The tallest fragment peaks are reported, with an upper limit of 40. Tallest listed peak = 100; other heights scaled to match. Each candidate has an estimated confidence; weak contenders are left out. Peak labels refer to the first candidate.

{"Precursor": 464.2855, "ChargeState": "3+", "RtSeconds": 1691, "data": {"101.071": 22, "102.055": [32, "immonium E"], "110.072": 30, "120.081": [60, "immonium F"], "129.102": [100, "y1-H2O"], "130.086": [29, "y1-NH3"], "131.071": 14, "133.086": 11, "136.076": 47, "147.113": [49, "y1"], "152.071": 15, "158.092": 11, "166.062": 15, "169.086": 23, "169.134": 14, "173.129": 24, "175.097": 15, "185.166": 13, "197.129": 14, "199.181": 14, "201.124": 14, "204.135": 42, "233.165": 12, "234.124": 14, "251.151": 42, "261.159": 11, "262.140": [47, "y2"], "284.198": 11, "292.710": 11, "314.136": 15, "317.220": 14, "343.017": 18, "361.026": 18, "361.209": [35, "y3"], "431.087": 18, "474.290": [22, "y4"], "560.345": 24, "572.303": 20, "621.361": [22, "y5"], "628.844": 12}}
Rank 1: KLKEISAFIVDK
Probability correct: 0.90
Modifications: none
Formula: C65H111N15O18
Monoisotopic mass: 1389.8232 Da
Precursor mass error: +8.3 ppm
Explained intensity: 40%
Bonds covered: 5 of 11
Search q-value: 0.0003
Source protein: Acyl-CoA dehydrogenase, C-terminal domain protein (ANACAC_00253, B0M9N1)
Species: Anaerostipes caccae
Measured neutral mass: 1389.835 Da
Residues the ladder does not order: K1-A7

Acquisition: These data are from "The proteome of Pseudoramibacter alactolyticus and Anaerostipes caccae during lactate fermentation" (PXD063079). Species listed for the study: Anaerostipes caccae and Pseudoramibacter alactolyticus. Proteolytic enzyme: trypsin. Instrument: Q Exactive, HCD.